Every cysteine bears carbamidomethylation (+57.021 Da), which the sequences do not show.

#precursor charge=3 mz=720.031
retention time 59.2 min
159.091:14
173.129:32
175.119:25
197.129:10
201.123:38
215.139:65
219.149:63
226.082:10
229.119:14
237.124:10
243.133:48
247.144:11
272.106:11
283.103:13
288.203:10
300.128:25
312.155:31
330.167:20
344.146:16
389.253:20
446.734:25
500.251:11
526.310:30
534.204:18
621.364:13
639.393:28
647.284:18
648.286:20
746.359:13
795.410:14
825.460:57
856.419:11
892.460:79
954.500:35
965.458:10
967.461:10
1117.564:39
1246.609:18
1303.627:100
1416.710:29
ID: IESLGNQIGEYEGELHTLR [confident]
PTMs: none
Elemental formula: C93H148N26O33
Theoretical neutral mass: 2157.0702 Da
Cleavages seen: 13 of 18
Taxon: Elysia crispata
Peaks accounted for: 173.129 [int(SL-CO)], 175.119 [y1], 201.123 [int(SL)], 215.139 [a2], 243.133 [b2], 288.203 [y2], 300.128 [int(GNQ)], 312.155 [b3-H2O], 330.167 [b3], 389.253 [y3], 526.310 [y4], 639.393 [y5], 825.460 [y7], 954.500 [y8], 1117.564 [y9], 1246.609 [y10], 1303.627 [y11], 1416.710 [y12]

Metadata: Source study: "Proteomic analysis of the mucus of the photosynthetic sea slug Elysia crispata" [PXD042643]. Sample source (organism): Elysia crispata. The sample: material: mucus; time: adult. The peptides result from digestion with trypsin. Instrument: Q Exactive, HCD.